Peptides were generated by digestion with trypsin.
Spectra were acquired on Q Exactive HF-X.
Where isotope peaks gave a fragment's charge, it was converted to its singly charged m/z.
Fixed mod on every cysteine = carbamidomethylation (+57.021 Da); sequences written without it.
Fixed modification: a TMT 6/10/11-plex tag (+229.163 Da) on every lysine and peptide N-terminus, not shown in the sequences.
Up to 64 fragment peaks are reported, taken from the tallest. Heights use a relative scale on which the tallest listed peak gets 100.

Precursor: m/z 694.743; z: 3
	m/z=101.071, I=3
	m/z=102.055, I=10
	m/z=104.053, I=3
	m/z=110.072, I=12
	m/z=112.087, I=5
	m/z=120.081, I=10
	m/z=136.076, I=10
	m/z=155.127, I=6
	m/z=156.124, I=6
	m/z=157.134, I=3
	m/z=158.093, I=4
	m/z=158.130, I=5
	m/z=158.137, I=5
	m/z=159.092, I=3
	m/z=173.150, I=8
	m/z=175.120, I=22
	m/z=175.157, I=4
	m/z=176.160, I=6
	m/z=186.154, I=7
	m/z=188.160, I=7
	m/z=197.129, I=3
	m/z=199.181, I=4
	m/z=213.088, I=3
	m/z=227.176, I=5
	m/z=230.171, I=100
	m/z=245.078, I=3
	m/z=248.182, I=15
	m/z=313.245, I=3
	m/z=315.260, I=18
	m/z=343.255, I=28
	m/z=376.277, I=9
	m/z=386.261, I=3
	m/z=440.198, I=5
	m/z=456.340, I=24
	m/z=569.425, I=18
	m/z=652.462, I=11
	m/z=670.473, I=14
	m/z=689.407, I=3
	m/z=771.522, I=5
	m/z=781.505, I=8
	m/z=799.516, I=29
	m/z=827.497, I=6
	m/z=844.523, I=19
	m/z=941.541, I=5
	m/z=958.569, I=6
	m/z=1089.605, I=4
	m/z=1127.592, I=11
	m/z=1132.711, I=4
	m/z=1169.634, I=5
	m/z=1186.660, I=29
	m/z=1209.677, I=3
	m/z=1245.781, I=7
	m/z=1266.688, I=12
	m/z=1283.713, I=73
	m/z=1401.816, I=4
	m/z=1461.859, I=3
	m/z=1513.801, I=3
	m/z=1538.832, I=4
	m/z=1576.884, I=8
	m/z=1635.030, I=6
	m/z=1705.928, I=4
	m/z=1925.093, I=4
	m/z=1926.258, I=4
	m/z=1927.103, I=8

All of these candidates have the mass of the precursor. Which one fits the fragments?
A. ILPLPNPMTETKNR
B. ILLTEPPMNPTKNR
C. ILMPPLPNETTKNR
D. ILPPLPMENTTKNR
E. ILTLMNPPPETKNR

B - ILLTEPPMNPTKNR. b and y ions matched: 3 for A, 12 for B, 3 for C, 3 for D and 4 for E.

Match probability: 0.99
Peaks accounted for: whole tag (230.17), y9 (1283.71), b5 (799.52), y8 (1186.66), b1 (343.26), b2 (456.34), y1 (175.12), y5 (844.52), b3 (569.43), a1 (315.26), b4 (670.47), y9-NH3 (1266.69), b4-H2O (652.46), imm E (102.06), b5-H2O (781.51), y5-NH3 (827.50), y6 (958.57), a5 (771.52), PPMN internal (440.20), y6-NH3 (941.54), y8-NH3 (1169.63), LL internal (227.18), imm R-NH3 (112.09), y1-NH3 (158.09), LL-CO internal (199.18), y7 (1089.61), y11 (1513.80), imm M (104.05)